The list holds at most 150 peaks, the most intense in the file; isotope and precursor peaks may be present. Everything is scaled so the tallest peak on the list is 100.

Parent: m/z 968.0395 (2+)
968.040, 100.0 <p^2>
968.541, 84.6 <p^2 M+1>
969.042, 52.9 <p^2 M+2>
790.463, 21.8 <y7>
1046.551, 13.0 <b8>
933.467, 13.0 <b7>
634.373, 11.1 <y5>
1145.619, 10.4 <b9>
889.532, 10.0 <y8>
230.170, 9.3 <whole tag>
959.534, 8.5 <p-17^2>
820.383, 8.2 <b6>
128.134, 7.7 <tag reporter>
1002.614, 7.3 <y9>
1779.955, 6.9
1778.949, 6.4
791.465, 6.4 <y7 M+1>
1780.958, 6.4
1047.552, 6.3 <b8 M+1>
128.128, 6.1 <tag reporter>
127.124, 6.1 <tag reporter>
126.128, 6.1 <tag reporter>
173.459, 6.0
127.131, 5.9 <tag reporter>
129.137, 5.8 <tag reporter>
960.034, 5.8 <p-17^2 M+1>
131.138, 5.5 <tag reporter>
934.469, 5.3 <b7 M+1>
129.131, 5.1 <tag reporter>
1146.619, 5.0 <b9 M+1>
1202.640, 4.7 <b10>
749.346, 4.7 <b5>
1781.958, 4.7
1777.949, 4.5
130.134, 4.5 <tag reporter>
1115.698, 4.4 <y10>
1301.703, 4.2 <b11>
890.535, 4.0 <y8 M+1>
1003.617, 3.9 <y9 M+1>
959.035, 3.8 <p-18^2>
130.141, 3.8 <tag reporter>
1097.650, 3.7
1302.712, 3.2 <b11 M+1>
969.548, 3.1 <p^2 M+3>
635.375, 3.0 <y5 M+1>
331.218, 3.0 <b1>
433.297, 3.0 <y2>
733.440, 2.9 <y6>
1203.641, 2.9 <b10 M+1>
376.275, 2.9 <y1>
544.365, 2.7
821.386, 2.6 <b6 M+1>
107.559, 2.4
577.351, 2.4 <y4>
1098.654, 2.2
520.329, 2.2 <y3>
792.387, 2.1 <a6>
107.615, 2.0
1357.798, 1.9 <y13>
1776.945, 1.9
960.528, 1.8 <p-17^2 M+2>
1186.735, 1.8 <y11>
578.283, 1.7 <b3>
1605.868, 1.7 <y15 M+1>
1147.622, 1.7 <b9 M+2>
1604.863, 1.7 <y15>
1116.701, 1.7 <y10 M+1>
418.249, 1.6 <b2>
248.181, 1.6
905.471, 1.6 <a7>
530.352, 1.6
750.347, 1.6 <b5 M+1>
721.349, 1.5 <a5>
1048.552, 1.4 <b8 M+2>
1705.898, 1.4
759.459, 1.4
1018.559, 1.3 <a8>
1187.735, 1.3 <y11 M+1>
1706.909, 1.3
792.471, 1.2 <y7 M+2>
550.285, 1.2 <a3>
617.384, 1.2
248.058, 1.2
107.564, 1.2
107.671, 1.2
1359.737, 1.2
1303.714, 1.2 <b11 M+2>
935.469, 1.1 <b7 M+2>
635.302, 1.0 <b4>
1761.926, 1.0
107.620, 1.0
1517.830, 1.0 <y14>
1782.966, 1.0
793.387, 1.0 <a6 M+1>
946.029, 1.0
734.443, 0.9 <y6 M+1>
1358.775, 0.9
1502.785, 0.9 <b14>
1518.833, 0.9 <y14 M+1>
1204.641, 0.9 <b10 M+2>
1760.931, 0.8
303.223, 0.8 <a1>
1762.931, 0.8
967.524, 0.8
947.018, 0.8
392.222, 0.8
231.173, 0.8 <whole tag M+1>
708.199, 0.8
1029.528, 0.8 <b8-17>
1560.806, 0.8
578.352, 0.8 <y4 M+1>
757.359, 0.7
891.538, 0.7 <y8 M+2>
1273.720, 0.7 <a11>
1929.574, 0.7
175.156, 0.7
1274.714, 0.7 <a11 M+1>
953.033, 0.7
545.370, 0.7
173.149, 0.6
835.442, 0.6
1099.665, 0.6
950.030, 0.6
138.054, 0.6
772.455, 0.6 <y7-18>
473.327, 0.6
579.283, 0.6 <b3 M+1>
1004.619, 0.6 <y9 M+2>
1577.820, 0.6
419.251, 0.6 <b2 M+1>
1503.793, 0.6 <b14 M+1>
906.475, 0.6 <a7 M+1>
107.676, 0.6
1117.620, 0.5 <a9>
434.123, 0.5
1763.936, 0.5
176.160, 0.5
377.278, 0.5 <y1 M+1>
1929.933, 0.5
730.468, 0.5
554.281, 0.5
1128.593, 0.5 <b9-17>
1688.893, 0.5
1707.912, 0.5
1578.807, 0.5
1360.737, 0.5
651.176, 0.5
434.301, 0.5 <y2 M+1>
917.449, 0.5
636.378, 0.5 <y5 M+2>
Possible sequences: {"[TMT6plex]-TSC[Carbamidomethyl]GNALLVGVGGSGK[TMT6plex]": "99%"}
PTMs: a TMT 6/10/11-plex tag on the N-terminus, carbamidomethylation on C3 and a TMT 6/10/11-plex tag on K16 | Molecular formula: C76[13C]8H145N21[15N]2O26S | Theoretical neutral mass: 1934.0661 Da | Mass error: -0.8 ppm | Bond coverage: 15 of 15 | Source protein: Dynein axonemal heavy chain 8 (DNAH8, Q96JB1) | Protein positions: 2811-2826 | Organism: Homo sapiens | Order not fixed by the main ion series: none

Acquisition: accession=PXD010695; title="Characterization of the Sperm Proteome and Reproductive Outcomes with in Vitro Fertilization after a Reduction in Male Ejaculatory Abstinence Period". Sample origin: Homo sapiens. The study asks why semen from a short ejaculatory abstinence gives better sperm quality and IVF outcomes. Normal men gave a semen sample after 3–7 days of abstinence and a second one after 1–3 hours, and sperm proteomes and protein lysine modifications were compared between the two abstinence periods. Digested with trypsin. Recorded with HCD fragmentation (instrument: Orbitrap Fusion).